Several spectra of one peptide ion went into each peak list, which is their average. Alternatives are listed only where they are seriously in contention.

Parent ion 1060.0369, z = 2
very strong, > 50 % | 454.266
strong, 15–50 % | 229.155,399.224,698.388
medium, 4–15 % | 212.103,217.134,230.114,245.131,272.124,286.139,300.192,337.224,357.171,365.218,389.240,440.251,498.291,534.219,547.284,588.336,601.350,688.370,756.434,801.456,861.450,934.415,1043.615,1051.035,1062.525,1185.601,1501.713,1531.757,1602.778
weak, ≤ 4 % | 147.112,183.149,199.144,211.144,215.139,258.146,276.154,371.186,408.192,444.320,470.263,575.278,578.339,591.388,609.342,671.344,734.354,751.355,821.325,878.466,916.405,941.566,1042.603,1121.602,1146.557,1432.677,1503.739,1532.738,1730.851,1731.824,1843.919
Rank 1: FTDEDEQGLRQLVAQLEK
Chance of being right: 0.90
Modifications: none; Explained intensity: 14%; Protein: Free methionine-R-sulfoxide reductase (msrC, P76270); Species: Escherichia coli; Order taken from the database: F1-D3, E4-D5, E6-L12
Peak labels: [(147.112, "y1"), (258.146, "y2-H2O"), (276.154, "y2"), (389.240, "y3"), (588.336, "y5"), (756.434, "y13++"), (878.466, "y15++"), (1051.035, "prec-H2O++"), (1432.677, "b12"), (1503.739, "a13"), (1531.757, "b13"), (1532.738, "b13 isotope"), (1602.778, "b14"), (1730.851, "b15"), (1843.919, "b16")]

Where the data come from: Derived from Escherichia coli. Fragmentation mode: HCD.